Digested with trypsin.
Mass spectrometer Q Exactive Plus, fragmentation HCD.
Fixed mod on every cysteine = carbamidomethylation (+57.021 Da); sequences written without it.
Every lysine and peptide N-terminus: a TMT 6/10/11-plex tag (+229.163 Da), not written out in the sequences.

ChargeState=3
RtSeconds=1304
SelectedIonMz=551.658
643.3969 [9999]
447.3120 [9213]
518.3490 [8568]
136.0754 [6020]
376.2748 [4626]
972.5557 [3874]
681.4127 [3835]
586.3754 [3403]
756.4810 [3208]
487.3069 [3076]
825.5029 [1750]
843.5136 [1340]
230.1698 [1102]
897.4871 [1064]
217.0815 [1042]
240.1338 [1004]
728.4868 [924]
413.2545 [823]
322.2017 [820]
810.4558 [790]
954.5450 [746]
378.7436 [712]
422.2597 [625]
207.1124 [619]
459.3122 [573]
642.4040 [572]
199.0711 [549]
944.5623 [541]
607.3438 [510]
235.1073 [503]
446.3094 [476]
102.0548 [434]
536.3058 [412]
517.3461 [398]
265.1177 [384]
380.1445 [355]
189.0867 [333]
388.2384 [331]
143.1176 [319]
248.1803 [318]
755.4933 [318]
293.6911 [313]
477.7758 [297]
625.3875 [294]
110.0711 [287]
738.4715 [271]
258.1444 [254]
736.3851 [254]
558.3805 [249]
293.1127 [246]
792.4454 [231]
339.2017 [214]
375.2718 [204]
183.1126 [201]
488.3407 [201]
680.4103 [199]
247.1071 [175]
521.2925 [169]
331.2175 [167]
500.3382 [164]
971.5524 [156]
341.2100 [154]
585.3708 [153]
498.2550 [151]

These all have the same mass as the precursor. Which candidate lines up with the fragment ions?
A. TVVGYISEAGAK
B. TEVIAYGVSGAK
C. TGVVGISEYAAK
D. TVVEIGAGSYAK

TGVVGISEYAAK, listed as C. Matched b and y ion counts: 4 for A, 3 for B, 15 for C and 3 for D.

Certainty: 99%
Peaks accounted for:
- y(1), 376.2748
- y(2), 447.3120
- y(3), 518.3490
- y(4), 681.4127
- y(4)(2+), 341.2100
- y(5), 810.4558
- y(6), 897.4871
- b(1), 331.2175
- b(2), 388.2384
- b(3), 487.3069
- b(4), 586.3754
- b(5), 643.3969
- b(6), 756.4810
- b(7), 843.5136
- b(8), 972.5557
- y(3)-H2O, 500.3382
- y(5)-H2O, 792.4454
- b(5)-H2O, 625.3875
- b(6)-H2O, 738.4715
- b(7)-H2O, 825.5029
- b(8)-H2O, 954.5450
- a(3), 459.3122
- a(4), 558.3805
- a(6), 728.4868
- a(8), 944.5623
- internal SE-CO, 189.0867
- internal SE-H2O, 199.0711
- internal YA-CO, 207.1124
- internal SE, 217.0815
- internal YA, 235.1073
- internal GIS-H2O, 240.1338
- internal GIS, 258.1444
- internal EY-CO, 265.1177
- internal EY, 293.1127
- internal SEY, 380.1445
- immonium E, 102.0548
- immonium Y, 136.0754
- whole tag, 230.1698